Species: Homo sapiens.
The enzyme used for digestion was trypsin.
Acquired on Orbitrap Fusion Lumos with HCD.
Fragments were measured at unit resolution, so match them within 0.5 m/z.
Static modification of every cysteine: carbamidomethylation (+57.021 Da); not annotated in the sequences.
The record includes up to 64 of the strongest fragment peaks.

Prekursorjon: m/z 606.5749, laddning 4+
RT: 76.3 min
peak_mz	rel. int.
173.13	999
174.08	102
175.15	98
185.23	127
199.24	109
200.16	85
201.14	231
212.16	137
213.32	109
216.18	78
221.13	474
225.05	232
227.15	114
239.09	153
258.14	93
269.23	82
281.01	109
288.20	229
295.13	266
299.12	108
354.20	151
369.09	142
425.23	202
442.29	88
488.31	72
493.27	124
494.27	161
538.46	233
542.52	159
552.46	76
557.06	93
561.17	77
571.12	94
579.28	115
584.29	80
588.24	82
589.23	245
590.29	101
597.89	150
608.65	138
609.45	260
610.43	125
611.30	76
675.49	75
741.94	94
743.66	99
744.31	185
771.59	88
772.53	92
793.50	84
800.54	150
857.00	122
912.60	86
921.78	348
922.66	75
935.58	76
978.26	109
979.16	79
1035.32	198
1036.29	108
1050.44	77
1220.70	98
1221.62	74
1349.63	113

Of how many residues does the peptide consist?
Its length is 21 residues.

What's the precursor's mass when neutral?
2422.270 Da = 4 × (m/z − 1.00728).

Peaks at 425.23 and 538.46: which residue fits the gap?
The residue matching the gap of 113.23 is leucine or isoleucine (L/I), residue mass 113.08.

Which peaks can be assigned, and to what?
y1 +R = 175.15; y2 +I = 288.20; y3 +H = 425.23; y4 +L = 538.46; y5 +A = 609.45; y6 +Y = 772.53; y7 +Y = 935.58; y8 +D = 1050.44; y10 +GL = 1220.70; y11 +E = 1349.63; y11++ = 675.49; y13++ +IH = 800.54; y14++ +I = 857.00; y15++ +E = 921.78; y16++ +I = 978.26; y17++ +N = 1035.32; y19+++ +GP = 741.94; b2 +SL = 201.14; b3 +G = 258.14; y15-H2O++ = 912.60; a2 = 173.13; y5 isotope = 610.43; y10 isotope = 1221.62

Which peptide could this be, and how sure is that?
1. SLGPNIEIIHEGLDYYALHIR	99%

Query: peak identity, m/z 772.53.
m/z 772.53: y6, the last 6 residues (YALHIR), charge 1+.

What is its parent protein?
Titin (TTN, Q8WZ42), residues 32763 to 32783.

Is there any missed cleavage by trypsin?
None present.

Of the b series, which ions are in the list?
b2 and b3.